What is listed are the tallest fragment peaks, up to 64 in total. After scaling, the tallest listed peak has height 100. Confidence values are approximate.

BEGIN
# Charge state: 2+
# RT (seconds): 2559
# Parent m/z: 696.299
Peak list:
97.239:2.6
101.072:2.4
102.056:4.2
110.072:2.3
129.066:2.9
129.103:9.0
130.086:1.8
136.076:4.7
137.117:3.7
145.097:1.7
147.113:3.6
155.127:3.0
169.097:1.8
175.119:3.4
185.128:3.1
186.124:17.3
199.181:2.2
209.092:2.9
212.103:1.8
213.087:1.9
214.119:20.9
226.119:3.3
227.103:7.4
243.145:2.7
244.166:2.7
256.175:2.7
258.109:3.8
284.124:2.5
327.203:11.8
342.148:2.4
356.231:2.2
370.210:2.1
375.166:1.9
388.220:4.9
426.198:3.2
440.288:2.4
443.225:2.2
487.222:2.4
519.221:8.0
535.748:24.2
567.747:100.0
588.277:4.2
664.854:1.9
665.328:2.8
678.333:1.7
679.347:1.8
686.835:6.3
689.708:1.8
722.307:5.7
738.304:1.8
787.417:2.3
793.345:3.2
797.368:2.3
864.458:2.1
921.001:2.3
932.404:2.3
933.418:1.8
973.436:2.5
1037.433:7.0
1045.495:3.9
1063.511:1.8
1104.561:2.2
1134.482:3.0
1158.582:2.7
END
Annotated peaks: a2 at 101.07, imm. E at 102.06, b2 at 129.07, y1 at 175.12, b3 at 258.11, internal GEP at 284.12, internal PPM(ox) at 342.15, y11-CH4SO++ at 487.22, y11++ at 519.22, y12-CH4SO++ at 535.75, y12++ at 567.75, y8 at 722.31, y9 at 793.35, y11-CH4SO at 973.44, y11 at 1037.43, y12 at 1134.48
Proposed sequence: AGEPPM(ox)AGGGMGMGR (fairly confident)
Chemical formula: C54H90N18O19S3
Monoisotopic mass: 1390.5792 Da
Explained intensity: 50%
Bond coverage: 6 of 14
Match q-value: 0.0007
From protein: T-complex protein 1 subunit eta (CCT7, Q9VHL2)
Position in protein: 524-538
Species: Drosophila melanogaster
Measured neutral mass: 1390.583 Da

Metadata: The material is from Drosophila melanogaster. Conditions of this sample: strain: S2R+; material: cells; silac mix: Hakai knockdown (heavy) vs lacZ control knockdown (light), forward. For digestion, trypsin was used. Acquisition details: instrument Q Exactive Plus, fragmentation HCD.